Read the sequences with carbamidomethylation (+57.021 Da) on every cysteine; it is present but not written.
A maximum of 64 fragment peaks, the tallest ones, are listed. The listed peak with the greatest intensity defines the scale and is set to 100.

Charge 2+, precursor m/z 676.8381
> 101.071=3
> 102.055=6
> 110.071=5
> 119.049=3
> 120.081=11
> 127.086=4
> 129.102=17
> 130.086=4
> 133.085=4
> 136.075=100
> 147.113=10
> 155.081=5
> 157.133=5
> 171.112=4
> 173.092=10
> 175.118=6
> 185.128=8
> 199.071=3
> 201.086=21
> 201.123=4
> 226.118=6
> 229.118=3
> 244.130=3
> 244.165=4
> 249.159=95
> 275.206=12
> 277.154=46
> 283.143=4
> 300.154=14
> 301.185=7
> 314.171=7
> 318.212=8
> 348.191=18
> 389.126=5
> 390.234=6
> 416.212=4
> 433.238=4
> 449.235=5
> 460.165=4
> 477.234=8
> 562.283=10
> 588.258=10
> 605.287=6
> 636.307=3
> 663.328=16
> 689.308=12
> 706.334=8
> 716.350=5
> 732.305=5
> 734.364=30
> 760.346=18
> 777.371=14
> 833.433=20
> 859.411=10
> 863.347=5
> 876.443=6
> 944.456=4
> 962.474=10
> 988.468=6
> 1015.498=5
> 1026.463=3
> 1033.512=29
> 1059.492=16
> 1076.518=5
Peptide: YLAEVATGDDK(+43.01)K
Chance of being right: 85%
Lower-ranked matches: nothing close
Modifications: carbamylation on K11; Formula: C58H93N15O22; Precursor error: -0.2 ppm; Share of listed intensity explained: 70%; Bonds covered: 9 of 11; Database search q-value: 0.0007; Protein's organism: Homo sapiens; Measured neutral mass: 1351.662 Da; Order not shown by the fragments: Y1-L2, G8-D9
Fragment annotation: 102.055: immonium E, 129.102: y1-H2O+, 130.086: y1-NH3+, 136.075: immonium Y, 147.113: y1+, 155.081: internal AT-H2O, 157.133: internal LA-CO, 171.112: internal VA, 173.092: internal AT, 185.128: internal LA, 201.086: internal AE, 201.123: internal EV-CO, 229.118: internal EV, 249.159: a2+, 277.154: b2+, 300.154: internal AEV, 301.185: y2-NH3+, 314.171: internal LAE, 318.212: y2+, 348.191: b3+, 389.126: internal TGDD, 416.212: y3-NH3+, 433.238: y3+, 449.235: a4+, 477.234: b4+, 588.258: y5-NH3+, 605.287: y5+, 689.308: y6-NH3+, 706.334: y6+, 760.346: y7-NH3+, 777.371: y7+, 859.411: y8-NH3+, 876.443: y8+, 1059.492: y10-NH3+, 1076.518: y10+

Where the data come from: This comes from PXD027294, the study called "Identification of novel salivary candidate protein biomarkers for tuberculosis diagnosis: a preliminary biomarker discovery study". The sample was taken from Homo sapiens. Experimental condition: material: saliva. The digest was prepared with trypsin. Spectra were recorded on Q Exactive using HCD fragmentation.